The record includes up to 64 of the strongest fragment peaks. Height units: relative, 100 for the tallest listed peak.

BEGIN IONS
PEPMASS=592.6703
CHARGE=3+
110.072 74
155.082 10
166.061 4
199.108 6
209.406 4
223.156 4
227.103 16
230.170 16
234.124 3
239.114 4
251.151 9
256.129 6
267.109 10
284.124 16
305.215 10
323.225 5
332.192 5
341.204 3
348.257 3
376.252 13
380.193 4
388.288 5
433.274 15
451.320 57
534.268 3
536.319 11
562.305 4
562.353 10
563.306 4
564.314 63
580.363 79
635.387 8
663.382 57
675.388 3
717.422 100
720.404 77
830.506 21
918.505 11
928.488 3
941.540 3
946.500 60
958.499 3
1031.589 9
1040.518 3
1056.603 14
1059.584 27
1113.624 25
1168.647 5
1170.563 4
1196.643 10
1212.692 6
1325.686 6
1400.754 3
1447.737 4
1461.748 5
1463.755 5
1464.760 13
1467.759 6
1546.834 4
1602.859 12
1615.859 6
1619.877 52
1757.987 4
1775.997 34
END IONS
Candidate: [TMTpro]-AGMVGPELHEK[TMTpro]
How sure: 0.99
Lower-ranked matches: none close
PTMs: a TMTpro tag on the N-terminus and a TMTpro tag on K11
Molecular formula: C66[13C]14H132N16[15N]4O22S
Error: -0.3 ppm
Intensity explained: 83%
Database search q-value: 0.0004
Taxon: Python bivittatus
Observed mass: 1774.989 Da
Ions assigned:
- imm H, 110.072
- int GP, 155.082
- int PE-CO, 199.108
- int LH-CO, 223.156
- int PE, 227.103
- int HE-CO, 239.114
- int LH, 251.151
- int HE, 267.109
- int GPE, 284.124
- tag ion, 305.215
- a1, 348.257
- b1, 376.252
- int ELH, 380.193
- b2, 433.274
- y1, 451.320
- a3, 536.319
- y2-H2O, 562.353
- b3, 564.314
- y2, 580.363
- a4, 635.387
- b4, 663.382
- y3, 717.422
- b5, 720.404
- y4, 830.506
- a7, 918.505
- b7-H2O, 928.488
- y5-H2O, 941.540
- b7, 946.500
- a8, 1031.589
- y6, 1056.603
- b8, 1059.584
- y7, 1113.624
- a9, 1168.647
- b9, 1196.643
- y8, 1212.692
- b10, 1325.686
- y10, 1400.754
- parent, 1775.997

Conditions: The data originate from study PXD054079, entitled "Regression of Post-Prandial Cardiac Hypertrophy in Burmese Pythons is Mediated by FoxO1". The sample under study is from Python bivittatus. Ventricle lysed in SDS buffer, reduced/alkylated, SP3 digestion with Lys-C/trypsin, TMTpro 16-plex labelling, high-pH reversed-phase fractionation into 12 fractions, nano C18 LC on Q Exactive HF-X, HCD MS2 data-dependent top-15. Experimental condition: material: heart ventricle tissue; mixed: pooled feeding timepoints (TMT multiplex). enzyme=trypsin. Measurements were performed with Q Exactive HF-X as the instrument. The peak lists were processed by MaxQuant, which moves fragments of known charge to their 1+ m/z.